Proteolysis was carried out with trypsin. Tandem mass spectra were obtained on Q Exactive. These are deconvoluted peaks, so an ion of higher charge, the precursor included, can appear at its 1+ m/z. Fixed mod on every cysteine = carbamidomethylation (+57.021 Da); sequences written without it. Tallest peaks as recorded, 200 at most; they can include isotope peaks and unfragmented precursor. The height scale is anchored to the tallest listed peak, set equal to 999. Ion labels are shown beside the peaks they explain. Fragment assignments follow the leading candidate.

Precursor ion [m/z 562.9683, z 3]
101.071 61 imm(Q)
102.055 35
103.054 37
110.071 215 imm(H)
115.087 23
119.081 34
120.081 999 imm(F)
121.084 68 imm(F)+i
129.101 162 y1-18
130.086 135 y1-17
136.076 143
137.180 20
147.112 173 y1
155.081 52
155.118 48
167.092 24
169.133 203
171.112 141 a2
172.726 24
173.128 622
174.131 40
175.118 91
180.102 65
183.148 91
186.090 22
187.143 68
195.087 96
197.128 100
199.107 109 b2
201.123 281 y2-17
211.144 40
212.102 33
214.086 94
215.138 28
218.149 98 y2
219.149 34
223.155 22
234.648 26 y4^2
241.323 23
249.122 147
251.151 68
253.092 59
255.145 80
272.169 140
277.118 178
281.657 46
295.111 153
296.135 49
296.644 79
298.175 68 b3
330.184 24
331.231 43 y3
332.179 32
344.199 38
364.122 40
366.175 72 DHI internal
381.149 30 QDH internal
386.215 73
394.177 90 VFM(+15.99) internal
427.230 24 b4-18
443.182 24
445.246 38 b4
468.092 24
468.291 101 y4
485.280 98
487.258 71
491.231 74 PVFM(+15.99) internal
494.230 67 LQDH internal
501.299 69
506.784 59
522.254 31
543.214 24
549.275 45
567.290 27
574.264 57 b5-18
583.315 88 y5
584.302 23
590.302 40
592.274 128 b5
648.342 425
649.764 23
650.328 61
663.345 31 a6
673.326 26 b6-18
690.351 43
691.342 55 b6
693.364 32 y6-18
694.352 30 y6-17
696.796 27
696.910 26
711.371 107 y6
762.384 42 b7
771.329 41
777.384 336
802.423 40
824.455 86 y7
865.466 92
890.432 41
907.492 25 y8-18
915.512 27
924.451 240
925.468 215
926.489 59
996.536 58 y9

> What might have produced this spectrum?
TPVFM(+15.99)VATLQDHIAK (confidence 0.99)

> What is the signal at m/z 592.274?
The ion observed at m/z 592.274 is b5. It represents the first 5 residues (TPVFM), charge 1+.